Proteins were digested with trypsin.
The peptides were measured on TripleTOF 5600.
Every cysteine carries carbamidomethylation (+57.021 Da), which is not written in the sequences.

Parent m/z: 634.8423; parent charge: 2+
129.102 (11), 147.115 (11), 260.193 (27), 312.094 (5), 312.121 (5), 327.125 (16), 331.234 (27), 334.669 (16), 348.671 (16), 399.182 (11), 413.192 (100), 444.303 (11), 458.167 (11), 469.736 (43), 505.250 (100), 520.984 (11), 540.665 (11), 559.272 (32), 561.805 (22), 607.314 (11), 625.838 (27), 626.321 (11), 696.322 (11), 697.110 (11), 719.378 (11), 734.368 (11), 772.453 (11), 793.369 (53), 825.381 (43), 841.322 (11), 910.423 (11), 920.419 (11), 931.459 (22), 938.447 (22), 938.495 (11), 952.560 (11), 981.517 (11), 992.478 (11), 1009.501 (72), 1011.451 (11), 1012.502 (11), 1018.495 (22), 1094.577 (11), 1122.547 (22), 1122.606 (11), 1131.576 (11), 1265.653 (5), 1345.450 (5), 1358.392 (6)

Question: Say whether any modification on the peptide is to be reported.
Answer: No modifications to list.

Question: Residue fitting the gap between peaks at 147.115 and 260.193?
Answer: The residue matching the gap of 113.078 is leucine or isoleucine (L/I), residue mass 113.084.

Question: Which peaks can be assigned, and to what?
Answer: 129.102 y(1)-H2O | 147.115 y(1) | 260.193 y(2) | 331.234 y(3) | 348.671 b(5) 2+ | 413.192 b(6) 2+ | 469.736 b(7) 2+ | 505.250 b(8) 2+ | 559.272 b(4) | 561.805 b(9) 2+ | 625.838 parent-H2O 2+ | 626.321 parent-NH3 2+ | 696.322 b(5) | 825.381 b(6) | 938.447 b(7) | 952.560 y(8) | 992.478 b(8)-NH3 | 1009.501 b(8) | 1122.606 b(9)

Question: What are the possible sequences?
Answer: {"CRLEHELAIK": "very high"}

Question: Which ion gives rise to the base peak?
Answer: For m/z 413.192, the assignment is b(6) 2+: the first 6 residues (CRLEHE), charge 2+.

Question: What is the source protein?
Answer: Tektin (TEKT5, A0A8D0SDI5), residues 449 to 458; number of other genes with the same peptide: 1.